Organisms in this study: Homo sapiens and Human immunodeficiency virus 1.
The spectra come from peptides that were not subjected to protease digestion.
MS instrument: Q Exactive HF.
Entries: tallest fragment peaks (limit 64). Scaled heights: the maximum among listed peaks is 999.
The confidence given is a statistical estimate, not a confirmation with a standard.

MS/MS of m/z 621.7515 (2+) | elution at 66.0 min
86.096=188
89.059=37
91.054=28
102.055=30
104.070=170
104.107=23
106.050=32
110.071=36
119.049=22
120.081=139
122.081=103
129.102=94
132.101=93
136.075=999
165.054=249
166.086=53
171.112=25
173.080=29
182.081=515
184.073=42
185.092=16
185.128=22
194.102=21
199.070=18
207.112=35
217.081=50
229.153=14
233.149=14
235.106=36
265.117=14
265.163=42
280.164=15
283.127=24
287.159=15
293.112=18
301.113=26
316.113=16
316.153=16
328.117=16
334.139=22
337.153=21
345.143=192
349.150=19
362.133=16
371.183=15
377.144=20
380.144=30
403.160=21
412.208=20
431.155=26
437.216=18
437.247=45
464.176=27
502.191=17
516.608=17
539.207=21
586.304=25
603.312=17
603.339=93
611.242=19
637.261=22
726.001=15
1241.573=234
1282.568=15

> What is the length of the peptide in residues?
Number of residues: 10.

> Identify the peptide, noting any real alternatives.
YANDFASEYY, probability 0.99

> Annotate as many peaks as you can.
imm(Y)	136.075
y1	182.081
y2	345.143
imm(F)	120.081
internal-SE	217.081
b2	235.106
a2	207.112
internal-SEY	380.144
imm(E)	102.055
b4	464.176
internal-AND	301.113
internal-DFA	334.139
internal-NDF	377.144
b3	349.150
b5	611.242
internal-SE-H2O	199.070
internal-EY	293.112
internal-SEY-H2O	362.133
internal-EY-CO	265.117

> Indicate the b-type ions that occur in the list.
b2, b3, b4 and b5.